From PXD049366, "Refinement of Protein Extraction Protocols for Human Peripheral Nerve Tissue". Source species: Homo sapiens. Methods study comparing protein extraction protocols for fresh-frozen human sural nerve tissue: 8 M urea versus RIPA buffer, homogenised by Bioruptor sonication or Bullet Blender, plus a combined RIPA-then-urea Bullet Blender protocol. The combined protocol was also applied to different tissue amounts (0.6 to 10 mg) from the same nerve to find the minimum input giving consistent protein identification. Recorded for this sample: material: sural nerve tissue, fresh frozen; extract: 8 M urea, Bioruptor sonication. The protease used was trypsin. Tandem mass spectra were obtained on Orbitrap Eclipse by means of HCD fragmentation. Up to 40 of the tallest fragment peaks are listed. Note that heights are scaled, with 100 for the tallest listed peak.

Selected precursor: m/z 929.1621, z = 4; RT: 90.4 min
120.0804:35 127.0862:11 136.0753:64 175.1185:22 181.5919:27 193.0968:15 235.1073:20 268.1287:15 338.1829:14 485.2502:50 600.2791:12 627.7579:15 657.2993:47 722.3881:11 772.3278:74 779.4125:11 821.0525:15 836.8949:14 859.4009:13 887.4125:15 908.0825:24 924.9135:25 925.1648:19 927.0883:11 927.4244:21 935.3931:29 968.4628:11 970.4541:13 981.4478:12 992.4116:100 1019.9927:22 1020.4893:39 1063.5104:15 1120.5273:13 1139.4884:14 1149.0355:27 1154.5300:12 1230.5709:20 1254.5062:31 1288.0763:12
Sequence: GPQGHQGPAGPP[+15.9949]GPP[+15.9949]GPPGPP[+15.9949]GVSGGGYDFGYDGDFYR - very weak, 15%; alternatively GPQGHQGPAGPP[+15.9949]GPPGPP[+15.9949]GPP[+15.9949]GVSGGGYDFGYDGDFYR - very weak, 15%
Precursor neutral mass: 3712.619 Da
Peak labels (first sequence): 120.0804 = imm(F), 127.0862 = a2, 136.0753 = imm(Y), 175.1185 = y1, 268.1287 = internal GPP[+15.9949], 338.1829 = y2, 485.2502 = y3, 600.2791 = y4, 627.7579 = y10^2, 657.2993 = y5, 772.3278 = y6, 836.8949 = b19^2, 887.4125 = b10, 924.9135 = parent-17^4, 925.1648 = parent-17^4 isotope, 935.3931 = y7, 970.4541 = b22^2, 992.4116 = y8, 1019.9927 = b23^2, 1020.4893 = b23^2 isotope, 1063.5104 = b24^2, 1120.5273 = b26^2, 1139.4884 = y9, 1149.0355 = b27^2, 1154.5300 = b13, 1230.5709 = b28^2, 1254.5062 = y10, 1288.0763 = b29^2